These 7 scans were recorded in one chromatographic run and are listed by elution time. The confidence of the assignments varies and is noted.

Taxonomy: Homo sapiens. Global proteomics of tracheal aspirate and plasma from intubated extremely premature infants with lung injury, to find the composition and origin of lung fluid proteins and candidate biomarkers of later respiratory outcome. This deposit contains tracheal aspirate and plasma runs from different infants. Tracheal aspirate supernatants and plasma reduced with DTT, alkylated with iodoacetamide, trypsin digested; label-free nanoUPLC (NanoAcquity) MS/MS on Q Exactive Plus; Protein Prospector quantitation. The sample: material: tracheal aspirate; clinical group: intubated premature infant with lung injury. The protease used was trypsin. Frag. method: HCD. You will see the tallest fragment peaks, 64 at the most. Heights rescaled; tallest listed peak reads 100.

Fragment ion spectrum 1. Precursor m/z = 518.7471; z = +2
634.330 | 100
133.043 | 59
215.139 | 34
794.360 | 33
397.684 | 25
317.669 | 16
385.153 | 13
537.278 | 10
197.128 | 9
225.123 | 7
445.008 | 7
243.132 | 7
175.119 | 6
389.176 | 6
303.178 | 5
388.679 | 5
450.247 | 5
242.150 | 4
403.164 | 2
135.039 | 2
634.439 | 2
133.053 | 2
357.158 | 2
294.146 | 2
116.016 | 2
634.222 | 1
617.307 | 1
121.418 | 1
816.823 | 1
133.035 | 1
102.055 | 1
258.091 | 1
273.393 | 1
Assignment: unknown

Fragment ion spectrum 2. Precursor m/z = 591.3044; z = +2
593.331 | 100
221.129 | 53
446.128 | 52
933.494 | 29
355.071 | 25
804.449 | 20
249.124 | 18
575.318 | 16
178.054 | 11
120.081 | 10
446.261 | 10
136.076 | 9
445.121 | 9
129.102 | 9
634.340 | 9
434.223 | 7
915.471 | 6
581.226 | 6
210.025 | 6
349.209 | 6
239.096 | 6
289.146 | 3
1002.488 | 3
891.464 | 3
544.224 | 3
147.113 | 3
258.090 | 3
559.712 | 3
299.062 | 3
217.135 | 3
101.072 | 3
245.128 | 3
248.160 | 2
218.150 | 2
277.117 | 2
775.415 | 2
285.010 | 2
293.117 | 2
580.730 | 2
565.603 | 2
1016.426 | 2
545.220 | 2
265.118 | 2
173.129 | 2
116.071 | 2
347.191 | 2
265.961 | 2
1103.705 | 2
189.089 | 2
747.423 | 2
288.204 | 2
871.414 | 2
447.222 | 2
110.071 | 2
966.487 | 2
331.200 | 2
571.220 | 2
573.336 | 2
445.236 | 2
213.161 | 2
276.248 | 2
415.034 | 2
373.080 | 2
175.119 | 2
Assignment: TFEGLSLSEAK (0.99)
Backbone bonds with an ion: 8 of 10; Taxon: Homo sapiens
Assigned peaks:
immonium F 120.081
y1-H2O 129.102
y1 147.113
y2 218.150
a2 221.129
b2 249.124
y3 347.191
y4 434.223
FEGL internal 447.222
y6 634.340
y7 747.423
y8 804.449
y9-H2O 915.471
y9 933.494

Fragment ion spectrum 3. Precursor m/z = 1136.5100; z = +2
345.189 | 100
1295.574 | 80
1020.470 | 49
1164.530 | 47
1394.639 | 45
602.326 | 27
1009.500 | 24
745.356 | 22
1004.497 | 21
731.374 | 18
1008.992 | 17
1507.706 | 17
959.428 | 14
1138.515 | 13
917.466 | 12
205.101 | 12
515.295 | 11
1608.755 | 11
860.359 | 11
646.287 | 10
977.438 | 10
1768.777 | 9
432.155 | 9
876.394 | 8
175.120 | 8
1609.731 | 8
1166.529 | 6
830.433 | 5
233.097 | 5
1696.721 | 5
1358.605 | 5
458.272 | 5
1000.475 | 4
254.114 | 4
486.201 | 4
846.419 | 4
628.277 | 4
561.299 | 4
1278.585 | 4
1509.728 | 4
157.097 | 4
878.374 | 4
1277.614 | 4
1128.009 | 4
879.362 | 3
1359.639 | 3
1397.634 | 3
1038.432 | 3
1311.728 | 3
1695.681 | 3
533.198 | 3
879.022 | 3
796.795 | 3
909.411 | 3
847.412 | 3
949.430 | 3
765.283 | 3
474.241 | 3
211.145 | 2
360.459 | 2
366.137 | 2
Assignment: TM(+15.99)PSAC(+57.02)TLVMC(+57.02)SSVESGLP(+15.99)GR (0.80); TMP(+15.99)SAC(+57.02)TLVMC(+57.02)SSVESGLP(+15.99)GR (0.15)
Positional isomers that this scan does not fully resolve.
Taxon: Homo sapiens
Assigned peaks (best match):
y1 175.120
y3 345.189
y4 458.272
C(+57.02)TLV internal 474.241
b5-H2O 486.201
y5 515.295
y6 602.326
y7 731.374
y14-H2O 2+ 745.356
b7 765.283
y8 830.433
b8-H2O 860.359
y16-NH3 2+ 876.394
b8 878.374
y9 917.466
b9-H2O 959.428
b9 977.438
y10 1004.497
prec-NH3 2+ 1128.009
y11 1164.530
y12 1295.574
y13 1394.639
y14 1507.706
y15 1608.755
y16 1768.777

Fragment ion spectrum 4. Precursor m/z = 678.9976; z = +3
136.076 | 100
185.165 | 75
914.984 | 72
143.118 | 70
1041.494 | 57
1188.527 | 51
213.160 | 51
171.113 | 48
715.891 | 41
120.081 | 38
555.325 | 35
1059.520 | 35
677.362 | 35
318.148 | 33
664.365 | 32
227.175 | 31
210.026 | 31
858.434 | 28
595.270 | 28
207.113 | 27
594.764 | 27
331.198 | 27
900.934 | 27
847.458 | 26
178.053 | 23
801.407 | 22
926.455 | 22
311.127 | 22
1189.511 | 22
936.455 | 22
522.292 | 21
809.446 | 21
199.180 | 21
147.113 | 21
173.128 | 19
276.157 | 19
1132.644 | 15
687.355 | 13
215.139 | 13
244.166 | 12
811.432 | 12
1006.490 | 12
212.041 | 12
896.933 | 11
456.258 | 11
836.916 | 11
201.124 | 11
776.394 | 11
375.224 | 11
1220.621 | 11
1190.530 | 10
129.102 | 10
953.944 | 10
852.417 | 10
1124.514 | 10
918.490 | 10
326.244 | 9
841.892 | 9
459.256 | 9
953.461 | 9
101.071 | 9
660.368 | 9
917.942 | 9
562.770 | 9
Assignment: no confident match
A peptide near this m/z would explain some peaks: AVM(+15.99)DDFAAFVEK (2+), giving y1 147.113, b2 171.113, y2 276.157, b3 318.148, y3 375.224, y4 522.292, y6 664.365, y7 811.432, y9 1041.494, y10 1188.527

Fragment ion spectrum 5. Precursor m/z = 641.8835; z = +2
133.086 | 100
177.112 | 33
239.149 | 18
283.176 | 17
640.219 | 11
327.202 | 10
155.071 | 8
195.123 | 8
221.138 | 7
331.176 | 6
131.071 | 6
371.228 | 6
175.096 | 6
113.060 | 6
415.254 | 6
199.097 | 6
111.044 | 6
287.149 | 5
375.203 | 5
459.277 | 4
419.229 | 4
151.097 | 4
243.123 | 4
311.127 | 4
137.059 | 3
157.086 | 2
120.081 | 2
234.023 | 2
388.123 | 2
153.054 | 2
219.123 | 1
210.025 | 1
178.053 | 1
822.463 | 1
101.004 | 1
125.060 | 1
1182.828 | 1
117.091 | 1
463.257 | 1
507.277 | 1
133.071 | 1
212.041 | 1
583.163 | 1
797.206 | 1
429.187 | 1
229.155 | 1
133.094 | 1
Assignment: no confident match

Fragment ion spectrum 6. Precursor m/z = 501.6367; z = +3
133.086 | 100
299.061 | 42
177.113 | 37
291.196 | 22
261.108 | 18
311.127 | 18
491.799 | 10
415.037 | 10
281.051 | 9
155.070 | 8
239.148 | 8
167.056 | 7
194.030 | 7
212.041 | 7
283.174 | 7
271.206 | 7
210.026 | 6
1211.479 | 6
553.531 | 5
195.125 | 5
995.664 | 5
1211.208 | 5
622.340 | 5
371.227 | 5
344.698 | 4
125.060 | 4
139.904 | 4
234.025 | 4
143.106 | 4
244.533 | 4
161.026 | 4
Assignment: unidentified

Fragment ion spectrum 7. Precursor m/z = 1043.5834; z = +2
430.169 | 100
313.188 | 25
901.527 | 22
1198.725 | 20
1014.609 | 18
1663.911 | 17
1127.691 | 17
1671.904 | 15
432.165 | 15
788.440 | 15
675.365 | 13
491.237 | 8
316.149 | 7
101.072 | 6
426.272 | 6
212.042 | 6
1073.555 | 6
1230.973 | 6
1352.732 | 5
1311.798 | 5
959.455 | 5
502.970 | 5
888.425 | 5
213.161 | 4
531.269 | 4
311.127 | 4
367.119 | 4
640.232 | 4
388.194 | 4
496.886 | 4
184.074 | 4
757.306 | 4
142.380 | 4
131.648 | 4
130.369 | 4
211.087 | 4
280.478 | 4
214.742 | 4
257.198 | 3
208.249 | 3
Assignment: LSDVSSGELALIILALGVC(+57.02)R (0.90)
Backbone bonds with an ion: 9 of 19; Taxon: Homo sapiens
Assigned peaks:
b3 316.149
y4 491.237
y6 675.365
y7 788.440
b9 888.425
y8 901.527
b10 959.455
y9 1014.609
y10 1127.691
y11 1198.725
y12 1311.798